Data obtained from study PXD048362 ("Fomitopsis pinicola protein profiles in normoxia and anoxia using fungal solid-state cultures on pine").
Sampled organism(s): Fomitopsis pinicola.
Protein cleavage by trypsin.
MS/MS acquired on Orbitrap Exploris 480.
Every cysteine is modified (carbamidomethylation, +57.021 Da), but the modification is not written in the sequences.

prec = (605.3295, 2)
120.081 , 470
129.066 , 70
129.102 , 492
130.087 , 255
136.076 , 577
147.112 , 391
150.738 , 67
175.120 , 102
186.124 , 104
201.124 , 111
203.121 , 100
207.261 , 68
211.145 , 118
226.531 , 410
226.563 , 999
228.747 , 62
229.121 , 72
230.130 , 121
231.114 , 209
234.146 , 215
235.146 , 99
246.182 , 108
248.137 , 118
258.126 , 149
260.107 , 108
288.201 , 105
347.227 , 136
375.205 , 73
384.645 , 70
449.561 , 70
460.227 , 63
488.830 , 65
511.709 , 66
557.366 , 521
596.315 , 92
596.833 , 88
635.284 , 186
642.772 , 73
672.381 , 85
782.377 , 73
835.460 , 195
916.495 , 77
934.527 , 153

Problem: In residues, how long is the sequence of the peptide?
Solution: The peptide is 10 residues long.

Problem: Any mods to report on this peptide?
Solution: Modifications to report: none.

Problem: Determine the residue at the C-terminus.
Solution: Lysine (K).

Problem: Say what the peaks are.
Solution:
147.11: y1 +K
234.15: y2 +S
347.23: y3 +I
557.37: y5 +PL
672.38: y6 +D
835.46: y7 +Y
934.53: y8 +V
375.21: b3 +QFV
129.10: y1-H2O
130.09: y1-NH3
258.13: b2-H2O
635.28: b5-H2O
248.14: a2
596.32: p-H2O^2
201.12: int(IS)
211.15: int(PL)
120.08: imm F
136.08: imm Y

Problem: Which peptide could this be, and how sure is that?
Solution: QFVYDPLISK
Estimated confidence: 99%
Close rivals: n/a

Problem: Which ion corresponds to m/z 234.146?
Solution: m/z: 234.146 | Ion: y2 | Description: the last 2 residues (SK), charge 1+

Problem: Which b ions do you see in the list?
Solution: b3.